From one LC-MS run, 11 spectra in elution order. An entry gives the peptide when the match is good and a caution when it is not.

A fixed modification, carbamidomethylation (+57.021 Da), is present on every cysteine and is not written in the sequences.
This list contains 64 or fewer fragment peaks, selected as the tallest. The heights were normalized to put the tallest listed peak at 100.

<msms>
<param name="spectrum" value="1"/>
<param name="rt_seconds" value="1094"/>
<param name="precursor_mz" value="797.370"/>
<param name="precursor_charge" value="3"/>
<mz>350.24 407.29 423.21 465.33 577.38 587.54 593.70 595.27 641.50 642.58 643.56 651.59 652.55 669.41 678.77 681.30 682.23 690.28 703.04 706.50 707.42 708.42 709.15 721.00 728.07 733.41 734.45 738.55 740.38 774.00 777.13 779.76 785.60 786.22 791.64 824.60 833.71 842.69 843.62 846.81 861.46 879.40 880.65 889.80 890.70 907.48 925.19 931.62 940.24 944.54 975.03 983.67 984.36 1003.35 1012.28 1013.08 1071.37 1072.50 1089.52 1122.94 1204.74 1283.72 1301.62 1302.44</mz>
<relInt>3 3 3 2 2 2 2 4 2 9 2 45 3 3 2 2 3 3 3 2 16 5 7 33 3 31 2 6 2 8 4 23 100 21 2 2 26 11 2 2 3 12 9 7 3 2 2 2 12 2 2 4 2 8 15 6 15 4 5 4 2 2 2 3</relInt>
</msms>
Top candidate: ETHGSTSSSSKPPLDGN(deam)NKGSSSK
Reliability: more likely than not
Next best: ETHGSTSSSSKPPLDGNN(deam)KGSSSK - less likely
From protein: Phototropin-2 (PHOT2, P93025)
Protein's organism: Arabidopsis thaliana
Fragment assignments under the best match: 350.24 [b3-H2O]; 407.29 [b4-H2O]; 465.33 [y5]; 595.27 [b6-H2O]; 642.58 [b13^2+ or y13-H2O^2+]; 651.59 [y13^2+]; 682.23 [b7-H2O]; 707.42 [y7]; 708.42 [y7 isotope]; 721.00 [y22^3+]; 842.69 [b17^2+]; 861.46 [y9-H2O]; 879.40 [y9]; 880.65 [y18-H2O^2+]; 940.24 [y19^2+]; 1012.28 [y21^2+]; 1071.37 [b11-H2O or y22-H2O^2+]; 1204.74 [y12]; 1301.62 [y13]

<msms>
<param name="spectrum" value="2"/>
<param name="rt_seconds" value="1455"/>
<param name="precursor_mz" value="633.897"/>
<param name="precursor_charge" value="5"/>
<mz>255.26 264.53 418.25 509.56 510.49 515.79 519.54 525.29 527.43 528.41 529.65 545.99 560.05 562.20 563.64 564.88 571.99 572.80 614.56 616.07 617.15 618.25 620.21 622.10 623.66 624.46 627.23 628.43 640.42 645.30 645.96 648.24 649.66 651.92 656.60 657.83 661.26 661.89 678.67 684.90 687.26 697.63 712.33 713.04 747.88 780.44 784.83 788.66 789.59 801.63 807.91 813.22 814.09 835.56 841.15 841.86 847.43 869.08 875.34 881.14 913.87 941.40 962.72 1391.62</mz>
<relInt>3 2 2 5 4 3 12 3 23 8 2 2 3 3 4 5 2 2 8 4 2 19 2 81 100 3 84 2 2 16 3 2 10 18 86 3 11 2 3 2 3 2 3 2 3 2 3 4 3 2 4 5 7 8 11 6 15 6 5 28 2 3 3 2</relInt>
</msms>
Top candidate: unidentified

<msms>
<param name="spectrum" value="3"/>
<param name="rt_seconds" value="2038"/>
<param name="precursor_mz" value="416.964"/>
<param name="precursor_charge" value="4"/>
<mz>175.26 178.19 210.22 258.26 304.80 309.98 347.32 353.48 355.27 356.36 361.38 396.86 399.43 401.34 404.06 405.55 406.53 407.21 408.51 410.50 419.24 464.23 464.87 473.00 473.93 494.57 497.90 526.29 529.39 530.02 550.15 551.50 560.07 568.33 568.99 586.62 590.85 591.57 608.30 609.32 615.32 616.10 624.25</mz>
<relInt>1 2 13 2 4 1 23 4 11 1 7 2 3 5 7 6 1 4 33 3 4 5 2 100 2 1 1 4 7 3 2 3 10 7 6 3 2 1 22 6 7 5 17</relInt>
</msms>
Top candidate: KFW(diox)NIFHLQPM(ox)R
Reliability: about even
Next best: KFW(diox)NLFHLQPM(ox)R - about even; KFW(diox)NIFHLQP(ox)MR - less likely
Fragment assignments under the best match: 210.22 [y3^2+]; 399.43 [y6^2+]; 419.24 [y3]; 473.00 [y7^2+]; 560.07 [b8^2+]; 608.30 [b4]; 609.32 [b4 isotope]; 624.25 [b9^2+]

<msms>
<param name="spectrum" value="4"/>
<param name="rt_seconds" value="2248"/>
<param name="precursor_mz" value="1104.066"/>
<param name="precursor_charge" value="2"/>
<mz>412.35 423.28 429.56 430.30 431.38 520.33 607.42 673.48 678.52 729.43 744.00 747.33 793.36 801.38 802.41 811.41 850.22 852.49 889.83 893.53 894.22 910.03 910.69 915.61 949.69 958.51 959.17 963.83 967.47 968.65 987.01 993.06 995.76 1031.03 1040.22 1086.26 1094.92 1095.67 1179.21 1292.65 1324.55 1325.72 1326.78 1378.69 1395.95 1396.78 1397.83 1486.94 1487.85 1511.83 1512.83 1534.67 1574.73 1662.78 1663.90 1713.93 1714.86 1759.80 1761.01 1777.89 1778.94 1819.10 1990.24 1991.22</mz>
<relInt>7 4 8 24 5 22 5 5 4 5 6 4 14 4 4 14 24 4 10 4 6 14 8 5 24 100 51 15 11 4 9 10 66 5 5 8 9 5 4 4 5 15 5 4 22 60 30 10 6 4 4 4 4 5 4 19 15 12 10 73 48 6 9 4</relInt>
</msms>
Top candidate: GM(ox)SPPPLDAPLSIIEKDPN(deam)AK
Reliability: highly likely
Calculated mass: 2206.1191 Da
From protein: Phototropin-2 (PHOT2, P93025)
Protein's organism: Arabidopsis thaliana
Stretches of unproven order: G1-S3, P5-L7, P10-I13, P18-N19
Fragment assignments: 412.35 [y4-H2O]; 430.30 [y4]; 431.38 [y4 isotope]; 673.48 [y6]; 793.36 [b8-H2O]; 802.41 [y7]; 811.41 [b8]; 852.49 [y16-H2O^2+]; 910.03 [y17^2+]; 915.61 [y8]; 949.69 [y18-H2O^2+]; 958.51 [y18^2+]; 993.06 [y19-H2O^2+]; 995.76 [b19^2+]; 1031.03 [b20^2+]; 1094.92 [precursor-H2O^2+]; 1292.65 [b13]; 1325.72 [y12]; 1326.78 [y12 isotope]; 1378.69 [y13-H2O]; 1396.78 [y13]; 1397.83 [y13 isotope]; 1511.83 [y14]; 1512.83 [y14 isotope]; 1534.67 [b15]; 1662.78 [b16]; 1663.90 [b16 isotope]; 1759.80 [b17-H2O]; 1777.89 [b17]; 1778.94 [b17 isotope]; 1819.10 [y17]

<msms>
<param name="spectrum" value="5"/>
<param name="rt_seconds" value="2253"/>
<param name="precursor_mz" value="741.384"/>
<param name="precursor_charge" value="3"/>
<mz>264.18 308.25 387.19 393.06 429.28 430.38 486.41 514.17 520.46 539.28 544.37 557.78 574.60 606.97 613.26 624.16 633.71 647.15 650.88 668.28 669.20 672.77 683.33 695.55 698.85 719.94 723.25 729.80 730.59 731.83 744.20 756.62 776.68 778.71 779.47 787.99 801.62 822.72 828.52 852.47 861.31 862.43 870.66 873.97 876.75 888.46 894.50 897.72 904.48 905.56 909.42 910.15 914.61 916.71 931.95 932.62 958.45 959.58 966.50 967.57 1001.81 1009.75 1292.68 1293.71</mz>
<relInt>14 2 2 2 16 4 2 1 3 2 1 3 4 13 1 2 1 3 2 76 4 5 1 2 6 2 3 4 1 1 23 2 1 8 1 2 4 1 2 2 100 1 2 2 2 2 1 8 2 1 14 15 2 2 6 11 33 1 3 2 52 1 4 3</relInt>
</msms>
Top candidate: no confident match

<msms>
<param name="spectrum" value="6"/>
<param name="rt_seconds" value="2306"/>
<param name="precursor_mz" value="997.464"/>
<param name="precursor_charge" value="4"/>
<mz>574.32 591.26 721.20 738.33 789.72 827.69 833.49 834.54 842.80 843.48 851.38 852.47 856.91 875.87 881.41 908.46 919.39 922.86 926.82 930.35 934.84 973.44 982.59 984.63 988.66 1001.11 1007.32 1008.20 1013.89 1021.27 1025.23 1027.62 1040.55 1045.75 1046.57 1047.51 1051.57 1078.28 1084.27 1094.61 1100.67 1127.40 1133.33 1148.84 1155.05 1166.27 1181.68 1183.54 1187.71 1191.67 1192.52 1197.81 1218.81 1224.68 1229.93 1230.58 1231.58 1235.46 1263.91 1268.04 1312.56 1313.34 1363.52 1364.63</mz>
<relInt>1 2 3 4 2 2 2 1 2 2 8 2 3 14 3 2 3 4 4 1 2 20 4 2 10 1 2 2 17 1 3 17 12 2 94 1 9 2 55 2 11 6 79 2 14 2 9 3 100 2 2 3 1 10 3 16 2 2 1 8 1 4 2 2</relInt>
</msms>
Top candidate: unknown

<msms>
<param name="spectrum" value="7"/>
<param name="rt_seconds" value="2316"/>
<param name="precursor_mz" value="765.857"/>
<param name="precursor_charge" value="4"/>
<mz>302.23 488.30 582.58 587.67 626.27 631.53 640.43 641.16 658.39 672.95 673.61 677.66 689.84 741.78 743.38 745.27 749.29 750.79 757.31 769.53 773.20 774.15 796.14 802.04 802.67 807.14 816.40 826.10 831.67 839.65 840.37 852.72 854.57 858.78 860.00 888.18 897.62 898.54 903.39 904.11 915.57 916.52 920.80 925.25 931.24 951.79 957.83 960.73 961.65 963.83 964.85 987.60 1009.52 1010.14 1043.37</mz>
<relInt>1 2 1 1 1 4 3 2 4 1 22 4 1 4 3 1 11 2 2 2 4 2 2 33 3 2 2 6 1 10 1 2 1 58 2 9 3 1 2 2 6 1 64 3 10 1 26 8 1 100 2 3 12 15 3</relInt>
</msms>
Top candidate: TAEWGLSAVKPDSGDDGISFKLSS(ph)EVER
Reliability: about even
Next best: TAEWGLSAVKPDSGDDGISFKLS(ph)SEVER - less likely; TAEWGLSAVKPDSGDDGIS(ph)FKLSSEVER - less likely
Fragment assignments under the best match: 631.53 [y10^2+]; 640.43 [b6-H2O]; 658.39 [b6]; 673.61 [y18^3+]; 802.04 [y22^3+]; 839.65 [y23^3+]; 858.78 [y24^3+]; 903.39 [y16^2+]; 915.57 [b9]; 916.52 [b9 isotope]; 920.80 [y25^3+]; 957.83 [y26-H2O^3+ or y26-NH3^3+]; 960.73 [y18-H3PO4^2+ or y17^2+]; 963.83 [y26^3+]; 1009.52 [y18^2+ or y8-H2O]; 1043.37 [b10]

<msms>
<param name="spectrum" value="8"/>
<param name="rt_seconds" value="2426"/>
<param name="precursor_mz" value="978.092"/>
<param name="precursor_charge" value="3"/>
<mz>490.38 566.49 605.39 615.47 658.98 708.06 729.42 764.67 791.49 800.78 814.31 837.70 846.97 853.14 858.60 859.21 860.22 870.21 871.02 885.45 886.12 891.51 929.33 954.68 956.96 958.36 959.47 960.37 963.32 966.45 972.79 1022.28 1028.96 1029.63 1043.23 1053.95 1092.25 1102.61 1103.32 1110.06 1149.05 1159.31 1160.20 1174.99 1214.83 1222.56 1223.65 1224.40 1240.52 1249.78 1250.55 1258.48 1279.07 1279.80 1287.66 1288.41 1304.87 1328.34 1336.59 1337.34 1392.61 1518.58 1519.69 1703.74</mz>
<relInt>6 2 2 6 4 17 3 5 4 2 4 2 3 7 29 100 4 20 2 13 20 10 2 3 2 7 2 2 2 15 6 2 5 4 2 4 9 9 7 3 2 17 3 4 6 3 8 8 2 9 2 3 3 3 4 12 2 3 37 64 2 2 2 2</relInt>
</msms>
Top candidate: MEPEELM(ox)LSTEVIGQRDS(ph)WDLSDR
Reliability: highly likely
Calculated mass: 2931.2668 Da
Stretches of unproven order: M1-E2, L8-I13, G14-Q15, R16-D17, L21-R24
Fragment assignments: 490.38 [y4]; 605.39 [y5]; 615.47 [y9^2+]; 658.98 [y11-H3PO4^2+]; 708.06 [y11^2+]; 729.42 [b6]; 791.49 [y6]; 859.21 [y21^3+]; 870.21 [y14-NH3^2+]; 885.45 [y22-H2O^3+]; 891.51 [y22^3+]; 958.36 [y7]; 959.47 [y7 isotope]; 1028.96 [y17^2+]; 1102.61 [y18^2+]; 1110.06 [y19-H3PO4^2+]; 1159.31 [y19^2+]; 1223.65 [y20^2+]; 1287.66 [y22-H3PO4^2+]; 1288.41 [y21^2+ or b11-H2O]; 1336.59 [y22^2+]; 1703.74 [b15]

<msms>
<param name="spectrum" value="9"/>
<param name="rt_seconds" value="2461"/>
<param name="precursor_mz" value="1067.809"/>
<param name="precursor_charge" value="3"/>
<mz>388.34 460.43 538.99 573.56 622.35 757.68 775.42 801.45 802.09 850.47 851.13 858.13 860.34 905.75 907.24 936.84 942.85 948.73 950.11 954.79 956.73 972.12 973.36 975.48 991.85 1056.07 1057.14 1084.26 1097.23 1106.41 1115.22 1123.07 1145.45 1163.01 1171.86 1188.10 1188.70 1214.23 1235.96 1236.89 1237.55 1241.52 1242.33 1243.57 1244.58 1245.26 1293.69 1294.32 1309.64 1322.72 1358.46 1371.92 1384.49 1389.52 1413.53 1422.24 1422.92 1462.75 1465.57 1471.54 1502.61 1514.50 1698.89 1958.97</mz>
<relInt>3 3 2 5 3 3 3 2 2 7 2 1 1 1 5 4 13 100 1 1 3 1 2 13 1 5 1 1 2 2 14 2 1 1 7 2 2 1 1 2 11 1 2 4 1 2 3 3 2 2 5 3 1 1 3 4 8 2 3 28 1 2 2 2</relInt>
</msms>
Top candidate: MEPEELMLSTEVIGQRDS(ph)WDLSDRER
Reliability: highly likely
Calculated mass: 3200.4155 Da
Stretches of unproven order: M1-E2, S9-E11, G14-D17, S18-D20, L21-D23, R24-R26
Fragment assignments: 388.34 [y6^2+]; 460.43 [y3]; 573.56 [y9-H3PO4^2+]; 622.35 [y9^2+]; 775.42 [y6]; 850.47 [y13^2+]; 907.24 [y14^2+]; 942.85 [y23-H2O^3+]; 948.73 [y24-H3PO4^3+ or y23^3+]; 956.73 [y15^2+]; 973.36 [b8]; 975.48 [y24-H2O^3+]; 1115.22 [y18^2+]; 1171.86 [y19^2+]; 1188.10 [y20-H3PO4^2+]; 1237.55 [y20^2+]; 1243.57 [y9]; 1244.58 [y9 isotope]; 1293.69 [y21^2+]; 1371.92 [b23^2+]; 1422.24 [y24-H3PO4^2+]; 1422.92 [y23^2+]; 1465.57 [b25-H3PO4^2+]; 1471.54 [y24^2+]; 1958.97 [b17]

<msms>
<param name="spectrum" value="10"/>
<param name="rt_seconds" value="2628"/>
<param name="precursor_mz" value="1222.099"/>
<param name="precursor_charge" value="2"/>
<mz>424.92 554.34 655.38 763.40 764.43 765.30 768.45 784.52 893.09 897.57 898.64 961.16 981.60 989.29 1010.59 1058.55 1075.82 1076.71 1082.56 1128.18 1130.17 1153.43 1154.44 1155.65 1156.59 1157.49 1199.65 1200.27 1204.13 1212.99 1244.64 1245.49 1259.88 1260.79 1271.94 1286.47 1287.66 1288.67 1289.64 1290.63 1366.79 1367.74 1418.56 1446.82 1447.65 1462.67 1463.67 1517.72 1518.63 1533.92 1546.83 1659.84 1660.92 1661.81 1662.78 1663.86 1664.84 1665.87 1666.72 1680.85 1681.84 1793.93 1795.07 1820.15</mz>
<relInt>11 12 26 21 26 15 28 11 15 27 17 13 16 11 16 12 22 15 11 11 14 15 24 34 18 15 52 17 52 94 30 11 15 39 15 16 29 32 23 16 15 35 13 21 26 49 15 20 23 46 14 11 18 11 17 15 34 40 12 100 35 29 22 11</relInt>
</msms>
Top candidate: unassigned

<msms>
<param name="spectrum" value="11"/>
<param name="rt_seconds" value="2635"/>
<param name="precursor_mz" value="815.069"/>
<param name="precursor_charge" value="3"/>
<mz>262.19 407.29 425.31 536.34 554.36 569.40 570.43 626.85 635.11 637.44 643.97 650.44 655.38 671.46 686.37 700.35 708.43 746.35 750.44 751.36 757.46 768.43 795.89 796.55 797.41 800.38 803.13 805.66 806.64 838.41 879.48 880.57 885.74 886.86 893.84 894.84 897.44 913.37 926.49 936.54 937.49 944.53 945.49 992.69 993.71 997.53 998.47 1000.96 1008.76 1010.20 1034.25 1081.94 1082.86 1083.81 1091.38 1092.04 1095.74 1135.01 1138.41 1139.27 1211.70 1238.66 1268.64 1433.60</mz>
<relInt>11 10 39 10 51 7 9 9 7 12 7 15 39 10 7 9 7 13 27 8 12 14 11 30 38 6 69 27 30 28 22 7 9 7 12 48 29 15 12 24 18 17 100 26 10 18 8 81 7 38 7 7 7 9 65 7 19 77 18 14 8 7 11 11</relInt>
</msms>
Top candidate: none found

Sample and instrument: Sample species: Arabidopsis thaliana. Recombinant protein incubated with ATP, separated by SDS-PAGE, in-gel tryptic digestion, LC-MS/MS on an LTQ Orbitrap. The sample: material: recombinant phototropin2 protein; genotype: wild type Phot2. Proteolysis was carried out with trypsin. For these measurements the instrument was LTQ Orbitrap and fragmentation was done by CID. The fragment scans are low resolution (about ±0.5 m/z).